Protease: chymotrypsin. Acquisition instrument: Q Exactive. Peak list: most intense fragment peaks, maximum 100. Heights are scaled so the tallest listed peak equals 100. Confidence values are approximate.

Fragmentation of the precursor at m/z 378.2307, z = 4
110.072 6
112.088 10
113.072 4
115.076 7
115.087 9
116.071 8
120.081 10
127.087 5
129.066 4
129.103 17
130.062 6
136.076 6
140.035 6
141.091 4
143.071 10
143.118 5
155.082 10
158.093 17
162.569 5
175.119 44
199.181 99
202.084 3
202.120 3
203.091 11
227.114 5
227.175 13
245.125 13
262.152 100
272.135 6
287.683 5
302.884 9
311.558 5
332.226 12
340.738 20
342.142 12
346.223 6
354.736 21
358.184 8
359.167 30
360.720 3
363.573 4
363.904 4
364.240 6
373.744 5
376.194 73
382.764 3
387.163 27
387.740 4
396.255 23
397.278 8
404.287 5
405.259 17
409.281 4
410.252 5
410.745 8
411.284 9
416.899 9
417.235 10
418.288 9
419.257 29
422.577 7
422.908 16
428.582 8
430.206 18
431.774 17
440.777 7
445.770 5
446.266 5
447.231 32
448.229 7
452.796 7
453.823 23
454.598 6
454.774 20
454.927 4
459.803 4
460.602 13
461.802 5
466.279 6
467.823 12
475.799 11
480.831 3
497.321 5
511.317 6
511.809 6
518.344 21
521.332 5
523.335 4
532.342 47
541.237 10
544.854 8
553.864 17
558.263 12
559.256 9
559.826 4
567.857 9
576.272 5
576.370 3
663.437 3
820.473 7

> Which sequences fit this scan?
LLPRRKAVEANSR (prob. 99%)

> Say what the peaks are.
262.152 y2; 199.181 a2; 376.194 y3; 532.342 b9 2+; 175.119 y1; 447.231 y4; 359.167 y3-NH3; 430.206 y4-NH3; 158.093 y1-NH3; 245.125 y2-NH3; 227.175 b2; 467.823 b8 2+; 558.263 y5-H2O; 112.088 R-NH3 immonium; 559.256 y5-NH3; 418.288 b7 2+; 567.857 b10 2+; 428.582 y11 3+; 358.184 y3-H2O; 466.279 y12 3+; 576.272 y5; 409.281 b7-H2O 2+; 523.335 b9-H2O 2+; 382.764 b6 2+; 202.084 NS internal

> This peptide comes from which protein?
Large ribosomal subunit protein bL9 (rplI, A0A0K2G6G8), residues 30 to 42.

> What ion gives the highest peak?
At m/z 262.152 the ion is y2, which denotes the last 2 residues (SR), charge 1+.

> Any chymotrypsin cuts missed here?
Yes: after L1 (1 in all).

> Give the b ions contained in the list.
b2, b6, b7, b8, b9 and b10.